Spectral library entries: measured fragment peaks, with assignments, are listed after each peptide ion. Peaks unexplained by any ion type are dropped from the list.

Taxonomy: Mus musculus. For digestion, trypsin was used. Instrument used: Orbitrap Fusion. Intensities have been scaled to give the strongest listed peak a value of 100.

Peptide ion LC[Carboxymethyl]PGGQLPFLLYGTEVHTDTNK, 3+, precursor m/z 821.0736
212.104   9 <internal-PGG>; 245.129   12 <internal-PF>; 247.113   82 <a2>; 261.157   9 <y2>;
275.109   26 <b2>; 340.164   61 <internal-PGGQ>; 358.172   10 <y6²⁺>; 358.217   26 <internal-LPF>;
362.207   14 <y3>; 453.250   70 <internal-PGGQL>; 471.300   14 <internal-LPFL>; 477.231   12 <y4>;
578.283   26 <y5>; 614.267   10 <b6>; 632.800   16 <y11²⁺>; 633.305   25 <y11²⁺ isotope>;
634.368   16 <internal-PFLLY>; 689.339   14 <y12²⁺>; 715.348   48 <y6>; 729.717   77 <y20³⁺>;
814.409   16 <y7>; 858.938   15 <y15-H2O²⁺>; 867.948   88 <y15²⁺>; 943.453   18 <y8>;
971.480   11 <b9>; 1037.039   10 <y19-NH3²⁺>; 1044.504   24 <y9>; 1045.526   27 <y19²⁺>;
1083.497   10 <y10-H2O>; 1085.551   12 <y20-NH3²⁺>; 1094.066   33 <y20²⁺>; 1101.523   100 <y10>;
1246.579   13 <y11-H2O>; 1247.580   14 <y11-NH3>; 1264.589   80 <y11>; 1359.673   11 <y12-H2O>;
1377.682   33 <y12>; 1490.777   11 <y13>; 1734.878   38 <y15>
Probability: 0.99

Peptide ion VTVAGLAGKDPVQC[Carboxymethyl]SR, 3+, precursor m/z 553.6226
143.119   8 <internal-VA-CO>; 171.114   9 <internal-VA>; 173.129   30 <a2>; 175.120   5 <y1>;
183.114   18 <b2-H2O>; 186.125   10 <internal-GK>; 197.130   3 <internal-PV>; 201.125   26 <b2>;
228.136   9 <internal-VQ>; 242.152   10 <internal-AGL>; 257.163   4 <internal-AGK>; 262.153   3 <y2>;
272.163   4 <internal-TVA>; 282.183   23 <b3-H2O>; 299.173   3 <internal-GLAG>; 300.194   3 <b3>;
301.153   4 <internal-GKD>; 313.188   5 <internal-AGLA>; 329.185   3 <internal-TVAG>; 341.221   3 <internal-VAGL>;
371.231   3 <b4>; 372.190   10 <internal-AGKD>; 374.179   3 <y6²⁺>; 410.245   3 <b5-H2O>;
423.168   7 <y3>; 495.742   7 <y8²⁺>; 524.253   16 <y9²⁺>; 534.203   3 <y4-NH3>;
551.230   17 <y4>; 559.771   26 <y10²⁺>; 616.314   8 <y11²⁺>; 644.825   44 <y12²⁺>;
650.297   5 <y5>; 671.337   3 <y13-H2O²⁺>; 680.343   52 <y13²⁺>; 729.878   37 <y14²⁺>;
747.351   100 <y6>; 780.402   16 <y15²⁺>; 780.903   17 <y15²⁺ isotope>; 862.378   43 <y7>;
912.522   3 <b10>; 990.473   8 <y8>; 1047.494   28 <y9>; 1118.530   20 <y10>
Probability: 0.99

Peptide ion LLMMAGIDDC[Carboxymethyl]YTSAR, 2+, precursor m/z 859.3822
171.114   3 <internal-GI>; 175.119   7 <y1>; 199.181   21 <a2>; 227.176   46 <b2>;
235.094   5 <internal-MM-CO>; 245.133   5 <internal-LM>; 263.089   10 <internal-MM>; 334.127   11 <internal-MMA>;
358.218   24 <b3>; 373.195   4 <internal-MAGI>; 376.172   4 <internal-LMM>; 434.240   5 <y4>;
447.212   6 <internal-LMMA>; 589.326   5 <a6>; 597.304   5 <y5>; 615.260   4 <y11²⁺>;
617.318   5 <b6>; 758.318   15 <y6>; 873.345   26 <y7>; 988.373   63 <y8>;
1101.455   17 <y9>; 1158.479   100 <y10>; 1229.517   65 <y11>; 1360.552   37 <y12>;
1491.594   18 <y13>
Probability: 0.99